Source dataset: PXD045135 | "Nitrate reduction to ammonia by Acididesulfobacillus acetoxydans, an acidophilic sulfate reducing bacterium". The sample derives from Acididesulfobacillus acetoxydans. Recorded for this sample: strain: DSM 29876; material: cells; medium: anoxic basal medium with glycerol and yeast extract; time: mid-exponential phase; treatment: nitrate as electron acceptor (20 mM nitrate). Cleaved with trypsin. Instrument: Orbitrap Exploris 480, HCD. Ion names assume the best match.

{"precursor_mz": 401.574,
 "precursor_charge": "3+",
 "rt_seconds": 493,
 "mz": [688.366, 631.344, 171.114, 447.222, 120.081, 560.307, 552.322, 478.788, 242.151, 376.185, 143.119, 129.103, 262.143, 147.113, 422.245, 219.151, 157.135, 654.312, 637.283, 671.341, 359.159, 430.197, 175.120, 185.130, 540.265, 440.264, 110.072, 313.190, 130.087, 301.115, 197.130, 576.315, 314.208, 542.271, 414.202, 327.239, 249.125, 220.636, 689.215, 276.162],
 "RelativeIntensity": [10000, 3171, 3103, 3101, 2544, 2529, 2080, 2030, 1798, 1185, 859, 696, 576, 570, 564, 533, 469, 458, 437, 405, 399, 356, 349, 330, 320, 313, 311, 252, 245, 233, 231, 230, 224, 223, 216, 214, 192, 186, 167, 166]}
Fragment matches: 120.081 is Imm-F, 175.120 is y1, 219.151 is a2, 314.208 is y5++, 422.245 is y7++, 478.788 is y8++, 552.322 is y9++
Rank 1: VFITDRKPAR
Reliability: confident, 99%
Intensity explained: 20%
Backbone bonds with an ion: 5 of 9
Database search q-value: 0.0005
Protein: UDP-N-acetylmuramoylalanine--D-glutamate ligase (murD, A0A8S0X6Y9)
Position in protein: 45-54
Precursor neutral mass: 1201.700 Da
Order taken from the database: T4-D5, R6-A9
Likely interfering peptide: LGALANDK, charge 2, m/z 401.23; its peaks: 147.113 is y1, 171.114 is b2, 242.151 is b3, 262.143 is y2, 376.185 is y3, 447.222 is y4, 560.307 is y5, 631.344 is y6, 688.366 is y7